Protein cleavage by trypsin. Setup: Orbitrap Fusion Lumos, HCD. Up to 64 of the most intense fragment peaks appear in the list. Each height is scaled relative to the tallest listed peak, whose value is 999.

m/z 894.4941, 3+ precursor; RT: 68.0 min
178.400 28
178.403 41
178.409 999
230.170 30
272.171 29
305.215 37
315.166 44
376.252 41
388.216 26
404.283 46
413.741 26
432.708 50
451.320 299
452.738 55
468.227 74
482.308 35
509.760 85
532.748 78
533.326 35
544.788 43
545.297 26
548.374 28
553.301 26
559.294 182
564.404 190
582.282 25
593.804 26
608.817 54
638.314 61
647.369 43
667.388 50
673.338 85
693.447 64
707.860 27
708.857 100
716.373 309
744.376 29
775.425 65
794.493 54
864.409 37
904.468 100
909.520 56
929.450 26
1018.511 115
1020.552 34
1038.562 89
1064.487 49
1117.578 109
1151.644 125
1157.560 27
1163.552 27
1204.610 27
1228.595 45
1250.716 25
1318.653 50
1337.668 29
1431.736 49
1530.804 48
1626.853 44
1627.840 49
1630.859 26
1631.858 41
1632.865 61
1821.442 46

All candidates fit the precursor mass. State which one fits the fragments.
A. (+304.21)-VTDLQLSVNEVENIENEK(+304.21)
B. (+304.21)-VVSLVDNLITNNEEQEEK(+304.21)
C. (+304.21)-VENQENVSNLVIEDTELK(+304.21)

Answer C: (+304.21)-VENQENVSNLVIEDTELK(+304.21). The b and y ion matches total 3 for A, 2 for B and 19 for C.

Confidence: strong
Peak annotations: 305.215 -> whole tag; 315.166 -> int. SNL; 404.283 -> b1; 451.320 -> y1; 533.326 -> b2; 564.404 -> y2; 647.369 -> b3; 693.447 -> y3; 775.425 -> b4; 794.493 -> y4; 904.468 -> b5; 909.520 -> y5; 1018.511 -> b6; 1020.552 -> y6-H2O; 1038.562 -> y6; 1117.578 -> b7; 1151.644 -> y7; 1204.610 -> b8; 1250.716 -> y8; 1318.653 -> b9; 1431.736 -> b10; 1530.804 -> b11; 1626.853 -> b12-NH3